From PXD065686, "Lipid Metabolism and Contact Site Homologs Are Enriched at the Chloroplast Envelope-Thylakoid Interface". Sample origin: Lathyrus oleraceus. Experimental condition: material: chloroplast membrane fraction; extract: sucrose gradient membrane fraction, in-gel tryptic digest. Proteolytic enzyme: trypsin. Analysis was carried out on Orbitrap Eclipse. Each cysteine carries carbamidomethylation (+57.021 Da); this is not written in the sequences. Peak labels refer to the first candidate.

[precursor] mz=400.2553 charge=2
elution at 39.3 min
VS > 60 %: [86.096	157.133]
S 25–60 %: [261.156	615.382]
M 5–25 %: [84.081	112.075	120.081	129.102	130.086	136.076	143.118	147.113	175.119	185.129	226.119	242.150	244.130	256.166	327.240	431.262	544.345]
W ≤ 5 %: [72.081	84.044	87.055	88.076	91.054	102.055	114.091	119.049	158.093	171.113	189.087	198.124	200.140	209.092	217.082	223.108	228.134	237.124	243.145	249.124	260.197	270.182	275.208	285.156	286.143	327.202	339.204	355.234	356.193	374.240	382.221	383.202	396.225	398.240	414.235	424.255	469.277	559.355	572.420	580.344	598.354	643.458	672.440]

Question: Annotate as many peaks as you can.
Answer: y1 +K = 147.113 | y2 +N = 261.156 | y3 +L = 374.240 | y4 +G = 431.262 | y5 +L = 544.345 | y6 +A = 615.382 | b2 +AI = 185.129 | b3 +A = 256.166 | y1-H2O = 129.102 | y1-NH3 = 130.086 | y2-H2O = 243.145 | y2-NH3 = 244.130 | y4-NH3 = 414.235 | y6-NH3 = 598.354 | a2 = 157.133 | internal LG-CO = 143.118 | internal LG = 171.113 | internal LN-CO = 200.140 | internal LN = 228.134 | internal ALG = 242.150 | internal GLN = 285.156 | internal IALG = 355.234 | internal LGLN = 398.240 | immonium K-NH3 = 84.081 | immonium L/I = 86.096 | immonium N = 87.055

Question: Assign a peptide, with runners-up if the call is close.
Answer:
1. AIALGLNK	99%

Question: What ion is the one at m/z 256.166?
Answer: The ion at m/z 256.166 is b3, corresponding to the first 3 residues (AIA), charge 1+.

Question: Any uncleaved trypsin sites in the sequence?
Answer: No.

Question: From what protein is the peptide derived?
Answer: DNA-binding protein SMUBP-2 (KIW84_063217, A0A9D4WAK4, Pisum sativum), residues 496 to 503.

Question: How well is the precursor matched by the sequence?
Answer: Since the calculated m/z is 400.2554, the error works out to -0.4 ppm.